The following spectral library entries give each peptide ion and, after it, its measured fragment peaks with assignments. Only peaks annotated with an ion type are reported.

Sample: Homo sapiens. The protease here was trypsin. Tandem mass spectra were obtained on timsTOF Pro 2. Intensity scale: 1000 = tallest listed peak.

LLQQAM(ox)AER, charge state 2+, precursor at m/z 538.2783
mz 375.195 abund 250 (y3);
mz 416.190 abund 141 (y7-H2O++);
mz 522.233 abund 291 (y4);
mz 593.274 abund 427 (y5);
mz 657.327 abund 628 (y6-CH4SO);
mz 721.325 abund 1000 (y6);
mz 831.381 abund 77 (y7-H2O);
mz 832.355 abund 311 (y7-NH3);
mz 849.384 abund 917 (y7);
mz 962.466 abund 446 (y8)
How sure: 99%